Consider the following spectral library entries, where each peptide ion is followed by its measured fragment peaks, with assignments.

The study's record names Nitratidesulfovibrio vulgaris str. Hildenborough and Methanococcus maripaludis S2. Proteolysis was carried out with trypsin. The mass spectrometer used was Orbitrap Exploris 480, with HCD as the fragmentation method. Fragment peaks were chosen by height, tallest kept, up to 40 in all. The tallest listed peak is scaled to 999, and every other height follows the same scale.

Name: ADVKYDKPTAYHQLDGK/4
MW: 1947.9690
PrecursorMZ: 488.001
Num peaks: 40
110.072 73 H immonium
129.102 999 y1-18
136.076 150 Y immonium
141.066 40
147.113 48 y1
159.077 41 a2
175.119 53
187.072 47 b2
187.107 35 y2-17
204.135 153 y2
244.166 45
247.145 38
275.139 44
292.166 101
377.192 66 y10^3
397.707 31
405.718 73
406.220 244
407.192 32 KYD internal
432.246 36 y4
462.251 43
470.235 73
512.923 32
516.762 53 y9^2
535.287 42 KYDK internal
543.276 36 y5-17
555.288 52 y14^3
560.305 33 y5
565.286 89 y10^2
588.309 31 y15^3
625.312 35
626.318 58
682.336 462
683.338 950
692.327 37 b6
697.366 35 y6
748.408 32
768.379 32 y13^2
811.434 73
926.441 33
Estimated probability: 99%

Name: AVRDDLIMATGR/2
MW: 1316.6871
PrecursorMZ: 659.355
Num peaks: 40
110.072 157
129.103 520
143.119 409 a2
158.093 198 y1-17
171.114 198 b2
175.120 465 y1
215.114 174 y2-17
235.077 228
316.164 204 y3-17
327.214 189 b3
345.221 255
364.119 364
404.232 228
442.243 205 b4
535.269 416 y5
557.270 967 b5
565.788 221 y10-17^2
574.295 136 y10^2
595.288 183
628.334 152
637.336 463
641.836 433
648.352 370 y6
650.348 386 precursor-18^2
651.839 149
653.326 198 b6-17
670.351 228 b6
723.386 140
761.438 999 y7
783.439 455 b7
842.507 885
870.444 177
876.465 374 y8
914.481 419 b8
985.516 347 b9
991.491 536 y9
1075.520 231
1130.574 333 y10-17
1143.583 170 b11
1161.593 181
Estimated probability: 99%

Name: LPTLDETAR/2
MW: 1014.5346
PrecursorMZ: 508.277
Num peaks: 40
101.006 90
102.056 76 E immonium
104.054 70
110.072 341
120.082 100
129.103 387
130.087 97
136.076 117
147.113 185
171.113 130 PT-28 internal
175.120 251 y1
183.150 177 a2
185.165 136
187.145 74
199.108 168 PT internal
199.181 128
211.145 109 b2
227.177 68
312.194 73 b3
381.193 67
382.664 126
395.169 85
400.740 93
416.266 83
451.249 73
451.734 999 y8^2
476.251 172 y4
490.230 556
505.225 67
545.313 73
590.331 69
591.276 397 y5
644.355 116
704.361 553 y6
790.389 256
803.386 93
805.409 883 y7
815.392 141
873.500 79
902.462 304 y8
Estimated probability: 99%

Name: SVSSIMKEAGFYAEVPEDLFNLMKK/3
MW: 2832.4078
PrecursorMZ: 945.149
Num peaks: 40
120.081 77 F immonium
129.102 82 y1-18
136.076 301 Y immonium
159.113 168 a2
187.108 98 b2
201.087 60 EA internal
342.130 57 PED internal
343.164 46 b4-18
364.151 66 YAE internal
456.246 74 b5-18
474.257 42 b5
569.287 85 b11^2
617.830 539 y10^2
633.378 52 y5
636.818 53
650.816 102 b12^2
664.314 42
667.367 73 y11^2
686.337 82 b13^2
750.859 45 b14^2
780.448 61 y6
829.409 56
862.435 44 b8
893.534 60 y7
896.420 44
933.473 76 b9
951.472 46
990.498 72 b10
1008.559 97 y8
1027.464 71
1088.548 42
1137.572 307 b11
1234.654 999 y10
1300.624 67 b12
1314.606 49
1333.721 75 y11
1371.673 46 b13
1462.765 51 y12
1500.712 97 b14
1599.781 55 b15
Estimated probability: 99%

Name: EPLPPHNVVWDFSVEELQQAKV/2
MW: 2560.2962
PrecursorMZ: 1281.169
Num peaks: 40
129.103 87
246.182 83 y2
317.219 55 y3
322.178 45 b3-18
437.242 43 b4
445.277 78 y4
545.284 40 PPHNV internal
556.310 35 y5-17
573.338 65 y5
644.355 53 PPHNVV internal
653.346 47 b6-18
686.427 56 y6
767.385 61 b7-18
768.863 33
815.470 49 y7
866.458 72 b8-18
884.465 40 b8
944.512 48 y8
945.471 60
965.524 101 b9-18
983.533 35 b9
1014.522 36 y17^2
1015.017 60 y17^2+i
1103.068 54 y19-17^2
1111.581 488 y19^2
1112.071 828
1130.611 35 y10
1151.601 40 b10-18
1168.616 54
1217.130 42
1263.658 79
1264.641 40
1266.633 57 b11-18
1272.172 384 precursor-18^2
1272.672 999 precursor-18^2+i
1277.672 71 y11
1392.707 39 y12
1578.785 51 y13
1677.872 34 y14
1678.846 34
Estimated probability: 99%

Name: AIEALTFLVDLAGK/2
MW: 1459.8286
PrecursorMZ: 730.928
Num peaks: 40
102.056 68 E immonium
110.072 80
120.082 152 F immonium
129.103 254 y1-18
143.119 117
157.134 999 a2
185.129 813 b2
185.164 71
201.087 175 EA internal
201.125 68 DL-28 internal
204.136 138 y2
215.141 77 LT internal
227.105 73
229.120 83 DL internal
243.136 73 IE internal
275.172 149 y3
314.173 546 b3
342.167 64
362.208 78 LTF internal
385.210 495 b4
388.259 172 y4
397.212 85
415.230 69
498.294 87 b5
503.285 275 y5
576.307 73
602.352 310 y6
689.383 64
715.437 338 y7
798.441 83
800.454 77
862.508 428 y8
911.527 115
963.553 751 y9
987.058 102
1076.641 247 y10
1077.639 252 y10+i
1147.672 204 y11
1276.722 204 y12
1277.715 212 y12+i
Estimated probability: 99%